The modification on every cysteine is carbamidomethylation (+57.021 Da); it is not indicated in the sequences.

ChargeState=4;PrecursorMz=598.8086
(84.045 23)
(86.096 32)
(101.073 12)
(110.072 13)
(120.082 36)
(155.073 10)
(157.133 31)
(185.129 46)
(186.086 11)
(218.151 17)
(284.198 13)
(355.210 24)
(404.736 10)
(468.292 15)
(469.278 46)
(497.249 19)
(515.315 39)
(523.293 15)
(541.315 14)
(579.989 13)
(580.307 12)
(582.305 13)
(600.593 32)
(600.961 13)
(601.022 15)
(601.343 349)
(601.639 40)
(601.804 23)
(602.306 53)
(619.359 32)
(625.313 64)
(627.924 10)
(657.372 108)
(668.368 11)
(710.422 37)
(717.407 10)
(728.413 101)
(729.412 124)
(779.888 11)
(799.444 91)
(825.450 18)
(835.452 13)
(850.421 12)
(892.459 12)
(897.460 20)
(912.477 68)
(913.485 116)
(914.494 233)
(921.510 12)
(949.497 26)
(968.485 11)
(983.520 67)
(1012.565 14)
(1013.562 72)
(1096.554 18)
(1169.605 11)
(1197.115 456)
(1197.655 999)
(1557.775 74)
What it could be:
* VM(+15.99)IHQPLGGFQGQASDIEIHAK - 0.90
Modifications: oxidation on M2 | Calculated mass: 2391.2005 Da | Source protein: ATP-dependent Clp protease proteolytic subunit (clpP, Q3K9W9) | Protein positions: 136-157 | Observed mass: 2391.205 Da
Annotated peaks:
84.045 imm(E-H2O)
86.096 imm(L/I)
101.073 imm(Q)
110.072 imm(H)
120.082 imm(F)
218.151 y(2)
355.210 y(3)
468.292 y(4)
497.249 b(4)
580.307 y(5)-NH3
625.313 b(5)
710.422 y(6)
825.450 y(7)
835.452 b(7)
892.459 b(8)
912.477 y(8)
949.497 b(9)
983.520 y(9)
1096.554 b(10)
1557.775 y(15)

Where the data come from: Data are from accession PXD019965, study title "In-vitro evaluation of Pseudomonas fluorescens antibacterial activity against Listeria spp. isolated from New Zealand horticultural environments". Species sampled: Pseudomonas fluorescens. Recorded for this sample: material: cells; medium: BHI broth; time: 24 h growth; extract: whole-cell lysate, tryptic digest. Peptides were produced with trypsin as the protease. The spectra were recorded on TripleTOF 6600.